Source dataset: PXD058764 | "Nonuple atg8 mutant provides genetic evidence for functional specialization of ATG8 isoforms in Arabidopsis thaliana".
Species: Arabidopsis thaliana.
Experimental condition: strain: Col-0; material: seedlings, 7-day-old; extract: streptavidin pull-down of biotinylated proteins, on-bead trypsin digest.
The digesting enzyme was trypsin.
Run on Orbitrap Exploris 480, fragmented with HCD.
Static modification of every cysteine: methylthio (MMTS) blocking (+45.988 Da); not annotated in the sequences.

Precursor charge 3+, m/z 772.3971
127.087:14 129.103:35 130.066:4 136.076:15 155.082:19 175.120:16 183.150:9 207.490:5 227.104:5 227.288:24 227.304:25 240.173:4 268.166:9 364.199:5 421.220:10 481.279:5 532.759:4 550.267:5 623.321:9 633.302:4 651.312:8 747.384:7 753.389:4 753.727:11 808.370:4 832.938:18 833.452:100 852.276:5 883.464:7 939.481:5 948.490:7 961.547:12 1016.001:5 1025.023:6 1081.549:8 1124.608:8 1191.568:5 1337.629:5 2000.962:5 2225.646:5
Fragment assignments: 833.452: y7, 155.082: b2, 832.938: y14^2+, 175.120: y1, 136.076: Y immonium, 127.087: a2, 961.547: y8, 753.727: y19^3+ 13C, 421.220: b4, 623.321: y5, 268.166: b3, 1124.608: y9, 651.312: b6, 948.490: b9, 883.464: y15^2+, 1191.568: b11, 550.267: b5, 1016.001: y17-NH3^2+, 364.199: internal PLH[Oxidation], 481.279: y8^2+, 633.302: b6-H2O, 240.173: a3, 753.389: y19^3+
Sequences that fit:
- GPLH[Oxidation]ETPISDQYKPLGYLDR - 90%
Mods: oxidation on H4; Theoretical neutral mass: 2314.1594 Da; Mass error: +4.4 ppm; Explained intensity: 65%; Backbone bonds with an ion: 12 of 19; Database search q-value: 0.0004